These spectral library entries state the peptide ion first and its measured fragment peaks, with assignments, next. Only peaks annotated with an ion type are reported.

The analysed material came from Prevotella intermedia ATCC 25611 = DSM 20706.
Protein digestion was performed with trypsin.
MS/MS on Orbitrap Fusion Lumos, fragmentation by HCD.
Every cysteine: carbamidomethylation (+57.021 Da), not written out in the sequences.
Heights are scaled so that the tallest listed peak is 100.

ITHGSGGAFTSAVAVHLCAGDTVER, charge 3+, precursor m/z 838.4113
1. 110.071 <73> "H immonium"
2. 175.119 <32> "y1"
3. 195.088 <20> "int(HG)"
4. 334.187 <27> "b3-H2O"
5. 352.198 <25> "b3"
6. 504.278 <36> "y4"
7. 535.256 <18> "b6-H2O"
8. 579.271 <40> "y10++"
9. 747.368 <16> "y7"
10. 767.034 <54> "y23+++"
11. 800.720 <21> "y24+++"
12. 828.409 <19> "b9"
13. 907.395 <100> "y8"
14. 916.955 <19> "y17++"
15. 1009.483 <24> "y20++"
16. 1020.479 <86> "y9"
17. 1081.519 <55> "y22++"
18. 1087.516 <19> "b12"
19. 1157.535 <91> "y10"
20. 1256.596 <26> "y11"
21. 1327.644 <45> "y12"
22. 1356.678 <16> "b15"
Confidence in the match: 0.99

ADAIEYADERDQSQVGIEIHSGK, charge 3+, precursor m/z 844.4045
1. 110.071 <21> "H immonium"
2. 159.076 <10> "a2"
3. 187.071 <38> "b2"
4. 230.114 <11> "a3"
5. 243.134 <17> "int(IE)"
6. 258.108 <100> "b3"
7. 291.167 <23> "y3"
8. 343.198 <18> "a4"
9. 371.193 <18> "b4"
10. 410.215 <17> "y4-H2O"
11. 428.226 <44> "y4"
12. 541.310 <26> "y5"
13. 670.353 <25> "y6"
14. 840.459 <51> "y8"
15. 841.925 <21> "y15++"
16. 899.437 <27> "y16++"
17. 934.959 <44> "y17++"
18. 939.526 <16> "y9"
19. 1007.480 <9> "y18-H2O++"
20. 1016.490 <56> "y18++"
21. 1072.004 <31> "y19-H2O++"
22. 1081.010 <64> "y19++"
23. 1137.557 <10> "y20++"
Confidence in the match: 0.99

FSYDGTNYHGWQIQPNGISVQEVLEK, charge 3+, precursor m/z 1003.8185
1. 120.081 <46> "F immonium"
2. 129.102 <12> "y1-H2O"
3. 136.075 <53> "Y immonium"
4. 147.112 <11> "y1"
5. 207.113 <26> "a2"
6. 212.103 <12> "int(PN)"
7. 235.108 <21> "b2"
8. 258.145 <9> "y2-H2O"
9. 269.125 <22> "int(PNG)"
10. 380.159 <10> "b3-H2O"
11. 382.209 <8> "int(PNGI)"
12. 389.240 <14> "y3"
13. 488.309 <16> "y4"
14. 617.352 <8> "y5"
15. 656.859 <14> "y12++"
16. 728.800 <12> "b12++"
17. 745.409 <19> "y6"
18. 844.478 <16> "y7"
19. 931.511 <63> "y8"
20. 1085.432 <13> "b9"
21. 1101.615 <28> "y10"
22. 1215.658 <11> "y11"
23. 1295.683 <11> "y12-NH3"
24. 1312.710 <100> "y12"
25. 1328.533 <14> "b11"
26. 1423.744 <18> "y13-NH3"
27. 1456.592 <30> "b12"
28. 1569.674 <19> "b13"
29. 1697.732 <14> "b14"
Confidence in the match: 0.99